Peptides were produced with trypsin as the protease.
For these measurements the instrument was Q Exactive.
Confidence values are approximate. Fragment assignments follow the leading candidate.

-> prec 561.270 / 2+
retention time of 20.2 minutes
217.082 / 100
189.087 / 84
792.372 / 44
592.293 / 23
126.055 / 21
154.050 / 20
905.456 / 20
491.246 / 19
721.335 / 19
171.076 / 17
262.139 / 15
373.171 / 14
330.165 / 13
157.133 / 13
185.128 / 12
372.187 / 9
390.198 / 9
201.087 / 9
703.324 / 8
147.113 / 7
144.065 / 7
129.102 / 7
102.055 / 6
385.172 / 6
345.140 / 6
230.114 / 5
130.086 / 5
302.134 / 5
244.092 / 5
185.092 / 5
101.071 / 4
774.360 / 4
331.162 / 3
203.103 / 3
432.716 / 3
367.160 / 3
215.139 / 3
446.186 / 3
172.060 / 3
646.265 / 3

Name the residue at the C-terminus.
Residue: lysine (K).

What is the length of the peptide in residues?
Residue count: 10.

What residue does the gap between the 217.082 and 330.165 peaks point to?
The peaks are 113.083 apart, matching leucine or isoleucine (L/I) with residue mass 113.084.

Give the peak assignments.
b_2 217.082; a_2 189.087; y_7 792.372; y_5 592.293; y_8 905.456; y_4 491.246; y_6 721.335; y_2 262.139; y_3-NH3 373.171; b_3 330.165; int(IA-CO) 157.133; int(IA) 185.128; y_3-H2O 372.187; y_3 390.198; int(AE) 201.087; y_6-H2O 703.324; y_1 147.113; y_1-H2O 129.102; E immonium 102.055; int(TQD) 345.140; int(TQ) 230.114; y_1-NH3 130.086; int(AET) 302.134; int(QD) 244.092; int(TT-H2O) 185.092; Q immonium 101.071; y_7-H2O 774.360; int(TTQ) 331.162; int(TT) 203.103; int(TTQD) 446.186

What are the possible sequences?
- SEIAETTQDK	confident

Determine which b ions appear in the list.
b2 and b3.